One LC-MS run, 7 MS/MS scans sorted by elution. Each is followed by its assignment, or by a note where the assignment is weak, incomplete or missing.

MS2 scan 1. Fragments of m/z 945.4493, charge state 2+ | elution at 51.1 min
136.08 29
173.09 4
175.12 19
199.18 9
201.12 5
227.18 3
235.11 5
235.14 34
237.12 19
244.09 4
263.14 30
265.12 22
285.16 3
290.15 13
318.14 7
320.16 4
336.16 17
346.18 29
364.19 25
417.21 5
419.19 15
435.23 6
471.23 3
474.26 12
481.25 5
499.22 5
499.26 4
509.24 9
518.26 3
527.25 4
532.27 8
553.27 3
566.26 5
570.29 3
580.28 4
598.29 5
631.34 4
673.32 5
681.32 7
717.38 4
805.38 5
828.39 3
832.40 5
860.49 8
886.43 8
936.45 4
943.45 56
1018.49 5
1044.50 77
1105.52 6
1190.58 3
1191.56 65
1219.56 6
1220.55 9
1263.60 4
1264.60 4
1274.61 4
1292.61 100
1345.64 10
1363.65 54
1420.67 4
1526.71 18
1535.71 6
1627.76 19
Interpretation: YVTYATFTGD(-h2o)ASVLEDR [0.80]; or YVTYATFTGDAS(-h2o)VLEDR [0.10]
Peak annotations, assuming the first:
136.08 29 imm(Y)
173.09 4 int(AT)
175.12 19 y1
199.18 9 ?
201.12 5 int(VT)
227.18 3 ?
235.11 5 int(YA)
235.14 34 a2
237.12 19 int(TY-CO)
244.09 4 ?
263.14 30 b2
265.12 22 int(TY)
285.16 3 ?
290.15 13 y2
318.14 7 int(TYA-H2O)
320.16 4 int(ATF)
336.16 17 int(TYA)
346.18 29 b3-H2O
364.19 25 b3
417.21 5 ?
419.19 15 y3
435.23 6 int(VTYA)
471.23 3 ?
474.26 12 ?
481.25 5 ?
499.22 5 ?
499.26 4 a4
509.24 9 b4-H2O
518.26 3 ?
527.25 4 b4
532.27 8 y4
553.27 3 ?
566.26 5 ?
570.29 3 a5
580.28 4 b5-H2O
598.29 5 b5
631.34 4 y5
673.32 5 y13-H2O^2+
681.32 7 b6-H2O
717.38 4 ?
805.38 5 y15-H2O^2+
828.39 3 b7-H2O
832.40 5 ?
860.49 8 ?
886.43 8 y8
936.45 4 precursor-H2O^2+
943.45 56 y9
1018.49 5 ?
1044.50 77 y10
1105.52 6 ?
1190.58 3 ?
1191.56 65 y11
1219.56 6 ?
1220.55 9 ?
1263.60 4 ?
1264.60 4 ?
1274.61 4 y12-H2O
1292.61 100 y12
1345.64 10 y13-H2O
1363.65 54 y13
1420.67 4 ?
1526.71 18 y14
1535.71 6 ?
1627.76 19 y15

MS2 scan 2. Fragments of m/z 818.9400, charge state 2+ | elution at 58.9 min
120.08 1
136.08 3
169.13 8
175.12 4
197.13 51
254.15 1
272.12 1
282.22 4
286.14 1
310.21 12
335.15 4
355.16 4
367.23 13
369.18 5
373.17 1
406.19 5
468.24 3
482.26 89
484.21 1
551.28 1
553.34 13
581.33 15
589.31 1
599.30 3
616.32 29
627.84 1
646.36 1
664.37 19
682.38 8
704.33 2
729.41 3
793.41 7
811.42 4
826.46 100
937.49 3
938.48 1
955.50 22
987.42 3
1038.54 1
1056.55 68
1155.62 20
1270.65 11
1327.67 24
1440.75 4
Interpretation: (+26)-LGIGDVTEPLPLAC(cam)R [0.90]
Peak annotations:
120.08 1 ?
136.08 3 ?
169.13 8 a2
175.12 4 y1
197.13 51 b2
254.15 1 ?
272.12 1 int(GDV)
282.22 4 a3
286.14 1 int(IGD)
310.21 12 b3
335.15 4 y2
355.16 4 ?
367.23 13 b4
369.18 5 ?
373.17 1 int(GDVT)
406.19 5 y3
468.24 3 ?
482.26 89 b5
484.21 1 ?
551.28 1 ?
553.34 13 a6
581.33 15 b6
589.31 1 ?
599.30 3 y5-NH3
616.32 29 y5
627.84 1 ?
646.36 1 ?
664.37 19 b7-H2O
682.38 8 b7
704.33 2 ?
729.41 3 y6
793.41 7 b8-H2O
811.42 4 b8
826.46 100 y7
937.49 3 y8-H2O
938.48 1 y8-NH3
955.50 22 y8
987.42 3 ?
1038.54 1 y9-H2O
1056.55 68 y9
1155.62 20 y10
1270.65 11 y11
1327.67 24 y12
1440.75 4 y13

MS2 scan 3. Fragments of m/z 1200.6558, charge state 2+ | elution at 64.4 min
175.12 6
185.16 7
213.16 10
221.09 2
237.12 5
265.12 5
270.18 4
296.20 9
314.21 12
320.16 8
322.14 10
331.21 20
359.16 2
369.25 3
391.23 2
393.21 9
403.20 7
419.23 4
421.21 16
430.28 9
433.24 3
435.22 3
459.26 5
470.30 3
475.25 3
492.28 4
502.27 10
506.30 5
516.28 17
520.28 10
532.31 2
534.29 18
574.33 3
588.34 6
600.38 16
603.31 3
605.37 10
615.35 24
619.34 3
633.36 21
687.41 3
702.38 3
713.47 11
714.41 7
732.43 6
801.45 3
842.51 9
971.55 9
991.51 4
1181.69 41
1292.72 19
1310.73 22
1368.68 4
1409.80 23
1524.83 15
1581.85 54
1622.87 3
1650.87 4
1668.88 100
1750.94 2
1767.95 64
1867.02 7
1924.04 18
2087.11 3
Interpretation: LVTYGVVSGDVT(fo)PIEEIGLVGVR [0.90]
Peak annotations:
175.12 6 y1
185.16 7 a2
213.16 10 b2
221.09 2 int(YG)
237.12 5 int(TY-CO)
265.12 5 int(TY)
270.18 4 int(GLV)
296.20 9 b3-H2O
314.21 12 b3
320.16 8 int(YGV)
322.14 10 int(TYG)
331.21 20 y3
359.16 2 int(VSGD)
369.25 3 int(LVGV)
391.23 2 ?
393.21 9 ?
403.20 7 ?
419.23 4 int(YGVV)
421.21 16 int(VTYG)
430.28 9 y4
433.24 3 ?
435.22 3 ?
459.26 5 b4-H2O
470.30 3 ?
475.25 3 ?
492.28 4 ?
502.27 10 ?
506.30 5 a5
516.28 17 b5-H2O
520.28 10 ?
532.31 2 ?
534.29 18 b5
574.33 3 ?
588.34 6 ?
600.38 16 y6
603.31 3 ?
605.37 10 a6
615.35 24 b6-H2O
619.34 3 ?
633.36 21 b6
687.41 3 ?
702.38 3 ?
713.47 11 y7
714.41 7 b7-H2O
732.43 6 b7
801.45 3 b8-H2O
842.51 9 y8
971.55 9 y9
991.51 4 b10
1181.69 41 y11
1292.72 19 y12-H2O
1310.73 22 y12
1368.68 4 ?
1409.80 23 y13
1524.83 15 y14
1581.85 54 y15
1622.87 3 ?
1650.87 4 y16-H2O
1668.88 100 y16
1750.94 2 ?
1767.95 64 y17
1867.02 7 y18
1924.04 18 y19
2087.11 3 y20

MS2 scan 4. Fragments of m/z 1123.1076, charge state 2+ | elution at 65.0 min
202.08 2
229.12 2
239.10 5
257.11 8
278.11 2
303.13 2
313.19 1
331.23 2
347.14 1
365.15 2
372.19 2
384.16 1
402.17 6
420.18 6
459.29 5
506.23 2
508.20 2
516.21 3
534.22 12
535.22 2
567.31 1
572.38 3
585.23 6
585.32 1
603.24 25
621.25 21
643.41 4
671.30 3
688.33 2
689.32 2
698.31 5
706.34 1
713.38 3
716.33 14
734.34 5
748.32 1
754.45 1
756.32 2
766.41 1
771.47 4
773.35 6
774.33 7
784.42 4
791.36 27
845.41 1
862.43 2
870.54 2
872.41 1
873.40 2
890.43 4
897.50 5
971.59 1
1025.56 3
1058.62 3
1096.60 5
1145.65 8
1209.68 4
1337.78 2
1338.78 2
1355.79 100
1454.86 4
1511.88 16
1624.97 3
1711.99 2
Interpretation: (+26)-ETYNSLGVPISSTVQAIQAIK [0.85]
Peak annotations:
202.08 2 int(NS)
229.12 2 a2
239.10 5 b2-H2O
257.11 8 b2
278.11 2 int(YN)
303.13 2 ?
313.19 1 int(QAI)
331.23 2 y3
347.14 1 int(YNS-H2O)
365.15 2 int(YNS)
372.19 2 int(NSLG)
384.16 1 ?
402.17 6 b3-H2O
420.18 6 b3
459.29 5 y4
506.23 2 a4
508.20 2 ?
516.21 3 b4-H2O
534.22 12 b4
535.22 2 ?
567.31 1 ?
572.38 3 y5
585.23 6 ?
585.32 1 ?
603.24 25 b5-H2O
621.25 21 b5
643.41 4 y6
671.30 3 ?
688.33 2 ?
689.32 2 ?
698.31 5 ?
706.34 1 a6
713.38 3 ?
716.33 14 b6-H2O
734.34 5 b6
748.32 1 ?
754.45 1 y7-NH3
756.32 2 ?
766.41 1 ?
771.47 4 y7
773.35 6 b7-H2O
774.33 7 b7-NH3
784.42 4 ?
791.36 27 b7
845.41 1 ?
862.43 2 a8
870.54 2 y8
872.41 1 b8-H2O
873.40 2 b8-NH3
890.43 4 b8
897.50 5 ?
971.59 1 y9
1025.56 3 ?
1058.62 3 y10
1096.60 5 ?
1145.65 8 y11
1209.68 4 ?
1337.78 2 y13-H2O
1338.78 2 y13-NH3
1355.79 100 y13
1454.86 4 y14
1511.88 16 y15
1624.97 3 y16
1711.99 2 y17

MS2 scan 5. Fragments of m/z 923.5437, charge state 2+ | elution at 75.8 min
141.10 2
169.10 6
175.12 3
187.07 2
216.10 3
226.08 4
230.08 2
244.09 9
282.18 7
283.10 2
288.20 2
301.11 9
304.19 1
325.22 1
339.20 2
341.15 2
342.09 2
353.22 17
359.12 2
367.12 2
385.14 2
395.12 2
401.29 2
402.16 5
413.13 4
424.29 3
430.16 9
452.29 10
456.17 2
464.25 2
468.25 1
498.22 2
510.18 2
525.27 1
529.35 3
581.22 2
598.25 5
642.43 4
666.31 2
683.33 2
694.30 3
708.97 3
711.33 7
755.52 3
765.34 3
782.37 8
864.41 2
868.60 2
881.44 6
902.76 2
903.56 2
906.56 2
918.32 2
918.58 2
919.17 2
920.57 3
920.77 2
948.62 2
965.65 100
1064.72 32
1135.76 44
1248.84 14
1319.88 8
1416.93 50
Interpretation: AN(deam)NEPALAVPLLLQIIR [0.95]
Peak annotations:
141.10 2 int(PA-CO)
169.10 6 int(PA)
175.12 3 y1
187.07 2 b2
216.10 3 int(NE-CO)
226.08 4 int(NE-H2O)
230.08 2 int(N(deam)N)
244.09 9 int(NE)
282.18 7 int(PAL)
283.10 2 b3-H2O
288.20 2 y2
301.11 9 b3
304.19 1 ?
325.22 1 ?
339.20 2 ?
341.15 2 int(NEP)
342.09 2 ?
353.22 17 int(PALA)
359.12 2 int(N(deam)NE)
367.12 2 ?
385.14 2 ?
395.12 2 ?
401.29 2 y3
402.16 5 a4
413.13 4 b4-NH3
424.29 3 ?
430.16 9 b4
452.29 10 int(PALAV)
456.17 2 int(N(deam)NEP)
464.25 2 ?
468.25 1 ?
498.22 2 ?
510.18 2 b5-NH3
525.27 1 ?
529.35 3 y4
581.22 2 b6-NH3
598.25 5 b6
642.43 4 y5
666.31 2 ?
683.33 2 a7
694.30 3 b7-NH3
708.97 3 y13^2+
711.33 7 b7
755.52 3 y6
765.34 3 b8-NH3
782.37 8 b8
864.41 2 b9-NH3
868.60 2 y7
881.44 6 b9
902.76 2 ?
903.56 2 ?
906.56 2 ?
918.32 2 ?
918.58 2 ?
919.17 2 ?
920.57 3 ?
920.77 2 ?
948.62 2 y8-NH3
965.65 100 y8
1064.72 32 y9
1135.76 44 y10
1248.84 14 y11
1319.88 8 y12
1416.93 50 y13

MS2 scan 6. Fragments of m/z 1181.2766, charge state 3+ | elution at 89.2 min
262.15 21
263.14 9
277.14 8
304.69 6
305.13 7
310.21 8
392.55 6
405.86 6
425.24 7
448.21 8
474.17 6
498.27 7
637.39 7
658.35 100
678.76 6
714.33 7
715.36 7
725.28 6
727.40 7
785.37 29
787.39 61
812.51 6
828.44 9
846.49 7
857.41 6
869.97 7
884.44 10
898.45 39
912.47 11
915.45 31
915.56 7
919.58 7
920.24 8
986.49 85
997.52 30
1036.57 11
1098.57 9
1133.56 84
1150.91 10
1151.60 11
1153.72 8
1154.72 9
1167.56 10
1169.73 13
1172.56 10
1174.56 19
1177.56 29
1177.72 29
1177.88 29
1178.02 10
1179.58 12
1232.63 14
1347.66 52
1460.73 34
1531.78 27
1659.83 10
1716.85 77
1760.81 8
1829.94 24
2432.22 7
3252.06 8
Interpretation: GGIIDEEALVTAIETAQIGGAALDVFAQEPLGESR with an M+1 precursor [0.99]
Peak annotations:
262.15 21 y2
263.14 9 ?
277.14 8 ?
304.69 6 ?
305.13 7 ?
310.21 8 ?
392.55 6 ?
405.86 6 ?
425.24 7 ?
448.21 8 y4
474.17 6 ?
498.27 7 ?
637.39 7 ?
658.35 100 y6
678.76 6 ?
714.33 7 b7
715.36 7 ?
725.28 6 ?
727.40 7 ?
785.37 29 b8
787.39 61 y7
812.51 6 ?
828.44 9 ?
846.49 7 ?
857.41 6 ?
869.97 7 ?
884.44 10 ?
898.45 39 b9
912.47 11 ?
915.45 31 y8
915.56 7 ?
919.58 7 ?
920.24 8 ?
986.49 85 y9
997.52 30 b10
1036.57 11 ?
1098.57 9 b11
1133.56 84 y10
1150.91 10 ?
1151.60 11 b12-H2O
1153.72 8 ?
1154.72 9 ?
1167.56 10 ?
1169.73 13 ?
1172.56 10 ?
1174.56 19 ?
1177.56 29 ?
1177.72 29 ?
1177.88 29 ?
1178.02 10 ?
1179.58 12 ?
1232.63 14 y11
1347.66 52 y12
1460.73 34 y13
1531.78 27 y14
1659.83 10 y16
1716.85 77 y17
1760.81 8 ?
1829.94 24 y18
2432.22 7 ?
3252.06 8 ?

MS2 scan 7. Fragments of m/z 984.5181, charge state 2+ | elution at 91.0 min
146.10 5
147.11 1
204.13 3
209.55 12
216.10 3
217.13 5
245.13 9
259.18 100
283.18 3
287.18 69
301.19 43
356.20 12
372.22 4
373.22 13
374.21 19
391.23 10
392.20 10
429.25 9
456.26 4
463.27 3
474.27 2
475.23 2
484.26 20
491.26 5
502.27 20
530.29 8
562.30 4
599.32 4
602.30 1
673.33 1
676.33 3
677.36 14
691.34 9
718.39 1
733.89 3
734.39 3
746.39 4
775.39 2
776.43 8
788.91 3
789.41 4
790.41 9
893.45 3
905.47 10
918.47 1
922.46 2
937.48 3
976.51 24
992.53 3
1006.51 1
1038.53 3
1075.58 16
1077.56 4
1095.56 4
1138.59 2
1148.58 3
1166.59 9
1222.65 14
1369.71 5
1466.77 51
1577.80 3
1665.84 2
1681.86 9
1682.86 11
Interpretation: (+26)-FLSQPFFVAEVFTGAPGK [0.85]
Peak annotations:
146.10 5 a1
147.11 1 y1
204.13 3 y2
209.55 12 ?
216.10 3 int(SQ)
217.13 5 int(PF-CO)
245.13 9 int(PF)
259.18 100 a2
283.18 3 y3-H2O
287.18 69 b2
301.19 43 y3
356.20 12 b3-H2O
372.22 4 y4
373.22 13 ?
374.21 19 b3
391.23 10 ?
392.20 10 int(PFF)
429.25 9 y5
456.26 4 ?
463.27 3 ?
474.27 2 a4
475.23 2 ?
484.26 20 b4-H2O
491.26 5 int(PFFV)
502.27 20 b4
530.29 8 y6
562.30 4 int(PFFVA)
599.32 4 b5
602.30 1 ?
673.33 1 ?
676.33 3 ?
677.36 14 y7
691.34 9 int(PFFVAE)
718.39 1 a6
733.89 3 y14^2+
734.39 3 y14^2+ M+1
746.39 4 b6
775.39 2 ?
776.43 8 y8
788.91 3 y15-H2O^2+
789.41 4 y15-H2O^2+ M+1
790.41 9 ?
893.45 3 b7
905.47 10 y9
918.47 1 ?
922.46 2 ?
937.48 3 ?
976.51 24 y10
992.53 3 b8
1006.51 1 ?
1038.53 3 ?
1075.58 16 y11
1077.56 4 ?
1095.56 4 ?
1138.59 2 ?
1148.58 3 ?
1166.59 9 ?
1222.65 14 y12
1369.71 5 y13
1466.77 51 y14
1577.80 3 y15-NH3
1665.84 2 ?
1681.86 9 y16
1682.86 11 y16 M+1

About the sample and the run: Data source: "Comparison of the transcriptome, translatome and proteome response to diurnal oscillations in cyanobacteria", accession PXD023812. Source organism: Synechocystis sp. PCC 6803 substr. GT-I. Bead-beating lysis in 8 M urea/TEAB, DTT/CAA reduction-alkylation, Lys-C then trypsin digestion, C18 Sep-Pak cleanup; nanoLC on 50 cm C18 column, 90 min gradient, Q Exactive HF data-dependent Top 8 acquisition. Sample conditions: strain: PCC 6803 substrain GT-I; material: cells; medium: BG-11; setting: turbidostat photobioreactor, artificial day-night light regime, 7% CO2. The protease used was trypsin. MS2 spectra: HCD, acquired on Q Exactive HF.